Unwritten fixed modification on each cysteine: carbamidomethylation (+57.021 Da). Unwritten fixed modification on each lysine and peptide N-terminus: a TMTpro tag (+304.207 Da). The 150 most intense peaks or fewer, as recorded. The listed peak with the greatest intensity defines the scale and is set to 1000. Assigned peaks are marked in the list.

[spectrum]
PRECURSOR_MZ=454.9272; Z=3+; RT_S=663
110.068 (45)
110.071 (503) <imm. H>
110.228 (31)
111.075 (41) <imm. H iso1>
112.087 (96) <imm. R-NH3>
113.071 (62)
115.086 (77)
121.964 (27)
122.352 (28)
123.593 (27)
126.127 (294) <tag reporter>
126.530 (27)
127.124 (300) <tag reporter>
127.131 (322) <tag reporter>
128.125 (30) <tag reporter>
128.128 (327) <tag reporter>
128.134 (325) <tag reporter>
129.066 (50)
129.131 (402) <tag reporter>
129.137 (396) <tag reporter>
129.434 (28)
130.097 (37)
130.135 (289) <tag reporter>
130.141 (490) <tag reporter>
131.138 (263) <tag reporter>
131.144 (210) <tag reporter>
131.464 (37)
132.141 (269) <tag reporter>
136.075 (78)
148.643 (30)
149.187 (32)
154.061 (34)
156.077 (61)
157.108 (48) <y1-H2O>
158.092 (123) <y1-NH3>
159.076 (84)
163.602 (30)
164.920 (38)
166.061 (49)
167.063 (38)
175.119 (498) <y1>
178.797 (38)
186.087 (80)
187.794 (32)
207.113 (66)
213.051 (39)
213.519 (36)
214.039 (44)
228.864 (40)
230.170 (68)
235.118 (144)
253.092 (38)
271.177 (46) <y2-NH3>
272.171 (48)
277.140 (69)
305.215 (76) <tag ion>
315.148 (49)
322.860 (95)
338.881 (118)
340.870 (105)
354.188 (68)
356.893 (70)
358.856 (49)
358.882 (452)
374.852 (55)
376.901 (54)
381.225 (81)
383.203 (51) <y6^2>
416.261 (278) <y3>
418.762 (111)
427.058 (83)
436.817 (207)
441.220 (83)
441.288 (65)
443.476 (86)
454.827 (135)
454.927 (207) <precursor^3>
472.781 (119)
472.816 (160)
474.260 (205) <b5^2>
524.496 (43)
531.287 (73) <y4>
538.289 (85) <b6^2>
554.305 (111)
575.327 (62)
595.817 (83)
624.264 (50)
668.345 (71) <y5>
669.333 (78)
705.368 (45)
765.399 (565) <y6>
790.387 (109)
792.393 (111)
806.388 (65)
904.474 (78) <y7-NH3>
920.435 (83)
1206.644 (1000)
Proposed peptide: HRPHDQLR 99%
Mods: only the fixed ones; Chemical formula: C52[13C]7H96N20[15N]2O15; Mass error: -0.2 ppm; Explained intensity: 55%; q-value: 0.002; Source protein: Atrial natriuretic peptide receptor 2 (Npr2, Q6VVW5); Location: 948-955; Taxon: Mus musculus; Measured neutral mass: 1361.760 Da; Order not fixed by the main ion series: H1-R2

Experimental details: The sample was obtained from Mus musculus. Conditions of this sample: material: chondrocytes; extract: total protein (unenriched); fraction: 07. The proteins underwent trypsin digestion. Tandem mass spectra were obtained on Orbitrap Fusion Lumos.